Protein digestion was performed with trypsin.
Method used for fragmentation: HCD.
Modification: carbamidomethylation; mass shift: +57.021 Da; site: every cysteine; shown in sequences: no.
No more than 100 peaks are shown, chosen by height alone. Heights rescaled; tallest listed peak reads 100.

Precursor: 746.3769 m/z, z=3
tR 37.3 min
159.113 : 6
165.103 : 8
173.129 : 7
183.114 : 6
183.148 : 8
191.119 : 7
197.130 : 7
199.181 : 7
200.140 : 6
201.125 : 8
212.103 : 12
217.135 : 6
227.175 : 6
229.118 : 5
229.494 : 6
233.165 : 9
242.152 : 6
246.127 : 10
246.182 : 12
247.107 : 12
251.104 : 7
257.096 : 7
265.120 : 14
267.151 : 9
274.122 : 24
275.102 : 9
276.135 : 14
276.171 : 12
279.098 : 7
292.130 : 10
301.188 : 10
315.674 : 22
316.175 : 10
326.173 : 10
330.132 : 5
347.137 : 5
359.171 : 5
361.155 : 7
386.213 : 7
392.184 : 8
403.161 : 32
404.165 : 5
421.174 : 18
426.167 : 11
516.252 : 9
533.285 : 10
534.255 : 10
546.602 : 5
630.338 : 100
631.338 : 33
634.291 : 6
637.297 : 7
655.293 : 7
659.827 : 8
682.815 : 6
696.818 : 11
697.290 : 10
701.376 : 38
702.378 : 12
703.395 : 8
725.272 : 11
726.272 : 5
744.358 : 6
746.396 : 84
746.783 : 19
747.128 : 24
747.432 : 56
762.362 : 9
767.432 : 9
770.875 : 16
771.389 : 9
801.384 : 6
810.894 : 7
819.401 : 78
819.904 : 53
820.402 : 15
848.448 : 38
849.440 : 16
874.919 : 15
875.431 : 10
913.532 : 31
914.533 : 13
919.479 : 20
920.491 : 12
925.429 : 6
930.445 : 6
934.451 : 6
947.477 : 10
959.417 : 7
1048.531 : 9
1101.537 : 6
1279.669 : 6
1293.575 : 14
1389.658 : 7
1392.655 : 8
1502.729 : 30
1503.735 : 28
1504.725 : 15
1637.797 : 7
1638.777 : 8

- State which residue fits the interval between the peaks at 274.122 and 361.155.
  Gap: 87.033 | Match: serine (S) | Residue mass: 87.032

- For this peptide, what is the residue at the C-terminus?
  Arginine (R).

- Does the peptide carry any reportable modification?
  None to report.

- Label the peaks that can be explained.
  386.21 y3 +NPR, 533.29 y4 +F, 267.15 y4++, 630.34 y5 +P, 315.67 y5++, 701.38 y6 +A, 848.45 y7 +F, 919.48 y8 +A, 1048.53 y9 +E, 1502.73 y13, 274.12 b2 +IC, 361.16 b3 +S, 659.83 b11++, 1389.66 b12 +A, 516.25 y4-NH3, 246.13 a2, 326.17 internal PLD, 330.13 internal EEA, 347.14 internal CSV, 359.17 internal PFN, 655.29 internal PLDEEA, 316.18 y5++ iso1, 631.34 y5 iso1, 702.38 y6 iso1, 1503.74 y13 iso1

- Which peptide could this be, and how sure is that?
  1. ICSVFKPLDEEAFAPFNPR (99%)
Probable second peptide in the scan: EYQIIDYFFQPNECSHPLKDDVVK (4+, m/z 746.86): 246.18 y2, 421.17 b3, 534.26 b4, 703.40 y6, 913.53 y8, 925.43 b7, 1637.80 y14